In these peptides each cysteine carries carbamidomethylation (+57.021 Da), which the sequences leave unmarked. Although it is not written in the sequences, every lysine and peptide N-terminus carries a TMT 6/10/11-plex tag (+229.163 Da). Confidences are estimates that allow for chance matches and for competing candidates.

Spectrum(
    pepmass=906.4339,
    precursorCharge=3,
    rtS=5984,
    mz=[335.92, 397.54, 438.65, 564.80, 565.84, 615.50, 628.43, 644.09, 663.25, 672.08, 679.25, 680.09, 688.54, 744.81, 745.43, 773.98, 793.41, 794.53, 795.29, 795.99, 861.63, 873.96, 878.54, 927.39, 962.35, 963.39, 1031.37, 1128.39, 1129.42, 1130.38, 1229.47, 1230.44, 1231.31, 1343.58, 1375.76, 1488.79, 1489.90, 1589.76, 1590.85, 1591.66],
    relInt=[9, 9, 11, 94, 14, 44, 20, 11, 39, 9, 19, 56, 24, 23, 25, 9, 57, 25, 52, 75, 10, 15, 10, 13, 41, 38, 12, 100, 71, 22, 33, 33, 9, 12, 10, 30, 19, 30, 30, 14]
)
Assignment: SGTSTPTTPGSTAITPGT[Phospho]PPSYSSR
How sure: probable
Modified residues: phosphorylation on T18; From protein: Microtubule-associated protein 2 (Map2, P20357); Protein positions: 1592-1616; Residues the ladder does not order: S1-T5, P6-T8, P9-A13, G17-T18, P19-R25
Marked peaks:
438.65	y8-H3PO4²⁺
564.80	y10²⁺
615.50	y11²⁺
663.25	b5
672.08	y12²⁺
679.25	y6-NH3 or b13-H2O²⁺
688.54	b13²⁺
744.81	b14²⁺
793.41	y7
794.53	y7+i
795.29	b15²⁺
873.96	parent-H3PO4³⁺
878.54	y17²⁺
962.35	b8 or b19-H3PO4²⁺
1031.37	y9
1128.39	y10
1129.42	y10+i
1229.47	y11
1375.76	b13
1488.79	b14
1489.90	b14+i
1589.76	b15
1590.85	b15+i

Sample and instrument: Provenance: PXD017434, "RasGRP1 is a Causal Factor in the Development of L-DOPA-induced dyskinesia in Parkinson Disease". Material from Mus musculus was analysed. Enzyme: trypsin. Acquisition: CID on Orbitrap Fusion. The fragment scans are low resolution (about ±0.5 m/z).